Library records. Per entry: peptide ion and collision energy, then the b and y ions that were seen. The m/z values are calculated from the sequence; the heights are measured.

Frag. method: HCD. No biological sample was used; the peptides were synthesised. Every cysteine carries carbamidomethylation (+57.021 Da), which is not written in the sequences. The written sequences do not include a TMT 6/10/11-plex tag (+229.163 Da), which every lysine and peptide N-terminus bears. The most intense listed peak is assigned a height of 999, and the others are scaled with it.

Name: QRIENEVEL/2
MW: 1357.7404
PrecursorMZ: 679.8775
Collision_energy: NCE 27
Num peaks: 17
132.102 20 y1
261.145 50 y2
358.229 10 b1
360.213 10 y3
378.732 60 b4++
435.753 20 b5++
500.275 300 b6++
514.330 10 b2
549.809 370 b7++
603.298 10 y5
614.330 999 b8++
627.414 10 b3
756.457 30 b4
999.542 50 b6
1001.526 20 y8
1098.610 70 b7
1227.653 20 b8

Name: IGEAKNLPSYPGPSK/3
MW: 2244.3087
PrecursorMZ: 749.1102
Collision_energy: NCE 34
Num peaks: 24
280.684 97 y3++
343.254 161 b1
357.721 226 y5++
376.276 161 y1
439.253 64 y6++
463.308 64 y2
479.310 64 b5++
529.318 97 b3
536.332 451 b6++
560.361 226 y3
592.874 741 b7++
617.382 226 y4
641.400 64 b8++
684.916 387 b9++
714.435 999 y5
766.448 354 b10++
843.485 32 b12++
859.006 32 y12++
877.498 64 y6
952.038 97 y14++
964.530 32 y7
1061.583 193 y8
1071.656 32 b6
1184.740 32 b7

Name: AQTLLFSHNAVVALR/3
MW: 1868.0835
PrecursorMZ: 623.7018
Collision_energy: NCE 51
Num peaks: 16
175.119 370 y1
288.203 50 y2
301.207 380 b1
359.240 60 y3
429.266 709 b2
458.309 100 y4
530.314 999 b3
557.377 60 y5
628.414 110 y6
643.398 569 b4
742.457 130 y7
756.482 280 b5
879.516 30 y8
903.550 50 b6
966.548 30 y9
990.582 30 b7

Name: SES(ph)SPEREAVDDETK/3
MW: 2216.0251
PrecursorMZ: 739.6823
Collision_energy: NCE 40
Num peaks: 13
317.202 250 b1
376.276 999 y1
446.245 340 b2
477.323 589 y2
606.366 639 y3
646.338 370 y9++
721.393 709 y4
759.386 320 y11++
802.902 180 y12++
836.420 470 y5
935.488 150 y6
1006.525 470 y7
1135.568 300 y8

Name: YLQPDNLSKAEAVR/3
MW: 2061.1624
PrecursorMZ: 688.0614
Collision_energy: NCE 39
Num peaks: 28
175.119 720 y1
274.187 70 y2
345.224 372 y3
393.234 883 b1
451.785 46 y6++
474.267 70 y4
495.301 93 y7++
506.318 627 b2
545.304 139 y5
551.843 93 y8++
608.864 767 y9++
634.376 999 b3
666.378 93 y10++
714.904 534 y11++
759.440 93 b9++
778.933 93 y12++
794.959 70 b10++
835.475 139 y13++
846.456 302 b5
859.480 186 b11++
894.998 116 b12++
902.562 46 y6
944.533 139 b13++
960.499 116 b6
989.594 116 y7
1073.583 46 b7
1216.721 46 y9
1428.801 139 y11